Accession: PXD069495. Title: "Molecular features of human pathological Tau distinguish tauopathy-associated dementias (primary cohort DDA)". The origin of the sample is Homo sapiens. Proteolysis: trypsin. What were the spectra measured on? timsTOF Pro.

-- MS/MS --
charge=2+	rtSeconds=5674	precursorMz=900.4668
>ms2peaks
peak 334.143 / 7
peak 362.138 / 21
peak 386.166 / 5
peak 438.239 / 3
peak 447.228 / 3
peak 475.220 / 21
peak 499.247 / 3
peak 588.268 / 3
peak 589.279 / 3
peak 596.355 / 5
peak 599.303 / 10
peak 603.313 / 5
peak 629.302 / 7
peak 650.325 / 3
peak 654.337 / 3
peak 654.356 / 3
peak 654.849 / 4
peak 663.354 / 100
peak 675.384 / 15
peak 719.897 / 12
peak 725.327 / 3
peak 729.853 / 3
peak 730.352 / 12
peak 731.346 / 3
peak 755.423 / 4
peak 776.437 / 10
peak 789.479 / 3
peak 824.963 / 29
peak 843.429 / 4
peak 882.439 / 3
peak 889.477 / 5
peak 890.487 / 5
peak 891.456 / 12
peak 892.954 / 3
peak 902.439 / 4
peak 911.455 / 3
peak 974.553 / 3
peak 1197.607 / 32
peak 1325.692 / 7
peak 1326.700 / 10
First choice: C[+47.9847]PLLKPWALTFSYGR (prob. 90%)
Modifications: trioxidation on C1
Calculated mass: 1798.9076 Da
Precursor error: +6.3 ppm
Matched intensity: 78%
Protein match: Fructose-bisphosphate aldolase A (ALDOA, P04075)
Neutral mass: 1798.919 Da
Order taken from the database: P6-A8, F11-R15
Ion assignments:
663.35: y11^2+
1197.61: y10
824.96: y14^2+
362.14: b3
475.22: b4
891.46: precursor-H2O^2+
730.35: y6
719.90: y12^2+
776.44: y13^2+
599.30: y10^2+
1326.70: y11 M+1
629.30: y5
334.14: a3
1325.69: y11
603.31: b5
843.43: y7
654.85: y11-NH3^2+
447.23: a4
654.36: y11-H2O^2+